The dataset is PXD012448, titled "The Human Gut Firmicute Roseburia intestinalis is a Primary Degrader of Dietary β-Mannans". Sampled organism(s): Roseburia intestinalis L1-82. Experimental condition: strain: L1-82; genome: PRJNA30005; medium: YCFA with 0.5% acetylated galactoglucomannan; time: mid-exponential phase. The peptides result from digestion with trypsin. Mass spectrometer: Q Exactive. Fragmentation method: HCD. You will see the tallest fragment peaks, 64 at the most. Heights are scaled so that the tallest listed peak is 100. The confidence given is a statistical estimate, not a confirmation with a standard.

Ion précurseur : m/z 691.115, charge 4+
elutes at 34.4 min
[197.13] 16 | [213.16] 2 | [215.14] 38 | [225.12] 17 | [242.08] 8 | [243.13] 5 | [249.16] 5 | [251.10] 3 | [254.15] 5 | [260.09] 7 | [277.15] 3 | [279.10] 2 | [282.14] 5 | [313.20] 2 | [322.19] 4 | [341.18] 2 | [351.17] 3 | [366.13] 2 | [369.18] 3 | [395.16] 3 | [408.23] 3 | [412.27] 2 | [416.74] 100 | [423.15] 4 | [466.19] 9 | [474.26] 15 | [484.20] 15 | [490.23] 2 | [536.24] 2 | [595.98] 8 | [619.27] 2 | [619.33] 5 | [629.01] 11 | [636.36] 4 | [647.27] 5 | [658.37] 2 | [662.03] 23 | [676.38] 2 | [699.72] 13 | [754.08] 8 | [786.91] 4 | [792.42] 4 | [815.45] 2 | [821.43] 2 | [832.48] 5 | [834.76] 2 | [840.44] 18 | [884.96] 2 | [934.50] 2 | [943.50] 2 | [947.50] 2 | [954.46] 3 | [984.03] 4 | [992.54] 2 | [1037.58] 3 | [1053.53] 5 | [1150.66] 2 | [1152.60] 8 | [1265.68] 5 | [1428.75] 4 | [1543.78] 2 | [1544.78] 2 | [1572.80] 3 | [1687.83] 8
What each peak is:
636.36,y5
832.48,y7 +PV
416.74,y7^2
947.50,y8 +D
474.26,y8^2
1572.80,y14
786.91,y14^2
595.98,y16^3 +GR
629.01,y17^3 +V
992.54,y18^2 +V
662.03,y18^3
699.72,y19^3 +I
754.08,y20^3 +Y
792.42,y21^3 +D
821.43,y22^3 +S
840.44,y23^3 +G
243.13,b2 +EL
619.33,y5-NH3
815.45,y7-NH3
408.23,y7-NH3^2
884.96,y16-NH3^2
934.50,y17-NH3^2
984.03,y18-NH3^2
225.12,b2-H2O
282.14,b3-H2O
369.18,b4-H2O
484.20,b5-H2O
647.27,b6-H2O
215.14,a2
197.13,int(PV)
213.16,int(IV)
242.08,int(GSD-H2O)
249.16,int(YI-CO)
251.10,int(DY-CO)
260.09,int(GSD)
277.15,int(YI)
279.10,int(DY)
313.20,int(VGR)
366.13,int(SDY)
412.27,int(VVGR)
423.15,int(GSDY)
658.37,int(PVAAYR)
Interpretation: ELGSDYIVVGRPITQADDPVAAYRR
Posterior probability: 99%
Modified residues: none
Elemental formula: C121H193N35O39
Intensity explained: 83%
Cleavages seen: 12 of 24
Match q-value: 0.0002
Protein match: Orotidine 5'-phosphate decarboxylase (pyrF, C7GD17)
Location: 201-225
Organism: Roseburia intestinalis
Residues the ladder does not order: E1-L2, G10-R11, P12-D17, P19-V20, A21-R25